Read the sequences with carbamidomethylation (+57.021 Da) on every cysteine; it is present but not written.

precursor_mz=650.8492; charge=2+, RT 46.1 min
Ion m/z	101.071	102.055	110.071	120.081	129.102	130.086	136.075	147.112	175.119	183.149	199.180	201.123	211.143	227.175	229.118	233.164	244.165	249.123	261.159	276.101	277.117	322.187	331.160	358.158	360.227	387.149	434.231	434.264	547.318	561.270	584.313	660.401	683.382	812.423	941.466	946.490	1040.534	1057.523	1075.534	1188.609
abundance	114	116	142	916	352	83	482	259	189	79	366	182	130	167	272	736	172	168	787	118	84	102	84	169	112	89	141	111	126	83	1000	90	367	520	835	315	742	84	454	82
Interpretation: LFVEEVPRPQS (high, 99%)
Theoretical neutral mass: 1299.6823 Da
Share of listed intensity explained: 61%
Protein match: Collagen triple helix repeat-containing protein 1-like (LOC116307028, A0A6P8J4W7)
Residues: 247-257
Neutral mass: 1299.684 Da
Stretches of unproven order: L1-F2, P7-R8, P9-S11
Peak labels:
331.160,y3+
584.313,y5+
683.382,y6+
812.423,y7+
941.466,y8+
1040.534,y9+
261.159,b2+
360.227,b3+
233.164,a2+
201.123,int VE-CO
229.118,int VE
358.158,int VEE
101.071,immonium Q
102.055,immonium E
120.081,immonium F

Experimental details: The sample under study is from Actinia fragacea. Sample details: material: nematocysts; extract: SDT buffer protein extract, trypsin digest. Proteolytic enzyme: trypsin. Acquired on Q Exactive HF.